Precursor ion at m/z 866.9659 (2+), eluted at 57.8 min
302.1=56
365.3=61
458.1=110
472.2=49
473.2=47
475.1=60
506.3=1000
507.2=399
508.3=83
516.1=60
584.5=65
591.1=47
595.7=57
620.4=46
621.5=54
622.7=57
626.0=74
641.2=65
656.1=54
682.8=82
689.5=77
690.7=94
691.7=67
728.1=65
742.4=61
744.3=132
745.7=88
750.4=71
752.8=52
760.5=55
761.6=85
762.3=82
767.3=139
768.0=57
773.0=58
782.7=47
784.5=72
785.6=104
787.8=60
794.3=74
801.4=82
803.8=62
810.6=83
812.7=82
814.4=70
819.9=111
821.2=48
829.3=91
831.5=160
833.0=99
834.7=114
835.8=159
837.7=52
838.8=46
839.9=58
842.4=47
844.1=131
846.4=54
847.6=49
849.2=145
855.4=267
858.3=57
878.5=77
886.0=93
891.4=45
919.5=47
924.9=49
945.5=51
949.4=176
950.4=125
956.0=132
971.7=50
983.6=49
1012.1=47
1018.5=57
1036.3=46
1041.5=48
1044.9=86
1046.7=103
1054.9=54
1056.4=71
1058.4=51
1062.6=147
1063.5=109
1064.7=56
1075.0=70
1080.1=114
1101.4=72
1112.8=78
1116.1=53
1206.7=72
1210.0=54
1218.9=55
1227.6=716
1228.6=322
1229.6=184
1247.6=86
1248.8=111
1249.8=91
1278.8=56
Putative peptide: MGIALGKLAQEDPSFR
Probability: 0.99
Molecular formula: C76H125N21O23S; Calculated monoisotopic mass: 1731.8978 Da; Precursor mass error: +11.2 ppm; Bonds covered: 8 of 15; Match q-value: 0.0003; Measured neutral mass: 1731.917 Da; Residues whose order the peaks leave open: G2-I3, A4-L5, G6-K7, E11-D12, P13-R16
Peak identities:
302.1	b3
506.3	y4
507.2	y4 isotope
750.4	y6
784.5	b8
801.4	y15++
855.4	b9
878.5	y7
949.4	y8
950.4	y8 isotope
983.6	b10
1062.6	y9
1063.5	y9 isotope
1227.6	b12
1228.6	b12 isotope
1247.6	y11

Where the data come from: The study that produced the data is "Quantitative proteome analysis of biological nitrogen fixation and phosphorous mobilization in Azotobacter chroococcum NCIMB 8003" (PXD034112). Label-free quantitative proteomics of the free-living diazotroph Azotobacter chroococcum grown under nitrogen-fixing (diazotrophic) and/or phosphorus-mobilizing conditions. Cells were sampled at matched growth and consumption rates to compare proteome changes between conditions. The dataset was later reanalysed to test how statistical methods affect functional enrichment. Sample details: organism: Azotobacter chroococcum; strain: NCIMB 8003; material: cells. Protein digestion was performed with trypsin. Note that the data were acquired on Orbitrap Fusion with CID fragmentation. Fragment tolerance: 0.5 m/z.